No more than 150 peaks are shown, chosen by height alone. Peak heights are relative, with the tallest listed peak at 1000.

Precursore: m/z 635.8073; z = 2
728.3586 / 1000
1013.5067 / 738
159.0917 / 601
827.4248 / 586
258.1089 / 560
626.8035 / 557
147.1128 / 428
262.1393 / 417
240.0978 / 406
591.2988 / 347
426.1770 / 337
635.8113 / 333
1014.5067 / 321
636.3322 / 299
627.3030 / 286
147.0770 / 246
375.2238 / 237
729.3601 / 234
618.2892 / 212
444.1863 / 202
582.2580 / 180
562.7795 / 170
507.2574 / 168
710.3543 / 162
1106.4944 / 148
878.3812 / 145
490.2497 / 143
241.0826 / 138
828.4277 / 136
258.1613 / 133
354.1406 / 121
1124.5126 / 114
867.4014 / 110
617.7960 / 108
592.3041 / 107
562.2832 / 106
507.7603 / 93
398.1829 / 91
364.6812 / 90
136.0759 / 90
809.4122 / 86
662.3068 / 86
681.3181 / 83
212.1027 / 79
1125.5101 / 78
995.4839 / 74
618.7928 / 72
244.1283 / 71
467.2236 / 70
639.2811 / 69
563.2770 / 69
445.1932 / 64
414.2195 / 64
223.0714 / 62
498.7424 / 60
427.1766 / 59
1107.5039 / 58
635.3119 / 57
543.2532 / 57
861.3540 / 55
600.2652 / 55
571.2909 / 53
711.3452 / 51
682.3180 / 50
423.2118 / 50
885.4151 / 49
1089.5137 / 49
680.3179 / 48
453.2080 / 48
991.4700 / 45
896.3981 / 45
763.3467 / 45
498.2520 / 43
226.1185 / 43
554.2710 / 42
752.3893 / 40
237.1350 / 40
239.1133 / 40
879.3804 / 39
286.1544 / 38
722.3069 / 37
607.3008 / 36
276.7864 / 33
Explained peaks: 147.1128 y1, 262.1393 y2, 375.2238 y3, 490.2497 y4, 591.2988 y5, 728.3586 y6, 364.6812 y6(2+), 827.4248 y7, 414.2195 y7(2+), 1013.5067 y8, 507.2574 y8(2+), 571.2909 y9(2+), 258.1089 b2, 444.1863 b3, 543.2532 b4, 680.3179 b5, 896.3981 b7, 1124.5126 b9, 244.1283 y2-H2O, 710.3543 y6-H2O, 711.3452 y6-NH3, 809.4122 y7-H2O, 995.4839 y8-H2O, 498.2520 y8-H2O(2+), 498.7424 y8-NH3(2+), 562.2832 y9-H2O(2+), 562.7795 y9-NH3(2+), 240.0978 b2-H2O, 241.0826 b2-NH3, 426.1770 b3-H2O, 662.3068 b5-H2O, 763.3467 b6-H2O, 878.3812 b7-H2O, 991.4700 b8-H2O, 1106.4944 b9-H2O, 626.8035 parent-H2O(2+), 635.8113 parent(2+), 237.1350 int VH, 239.1133 int HT, 258.1613 int WV-CO, 286.1544 int WV, 354.1406 int HTD, 423.2118 int WVH, 445.1932 int TDLD, 453.2080 int VHTD, 467.2236 int HTDL, 159.0917 immonium W, 427.1766 b3-H2O iso1, 507.7603 y8(2+) iso1, 563.2770 y9-NH3(2+) iso1, 592.3041 y5 iso1, 627.3030 parent-H2O(2+) iso1, 729.3601 y6 iso1, 828.4277 y7 iso1, 879.3804 b7-H2O iso1, 1014.5067 y8 iso1, 1107.5039 b9-H2O iso1, 1125.5101 b9 iso1
Ranked matches:
1. EQWVHTDLDK (0.99)
Modifications: none
Calculated mass: 1269.5990 Da
Mass error: +0.9 ppm
Intensity explained: 83%
Protein match: Uncharacterized protein (RvY_01002-1, A0A1D1UES0)
Stretches of unproven order: none

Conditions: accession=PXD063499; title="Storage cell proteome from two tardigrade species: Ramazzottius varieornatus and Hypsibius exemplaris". Species in the dataset: Ramazzottius varieornatus and Hypsibius exemplaris. Sample conditions: material: storage cells; treatment: starved 48 h. Proteins were proteolysed with trypsin. Instrument: Orbitrap Exploris 480, HCD.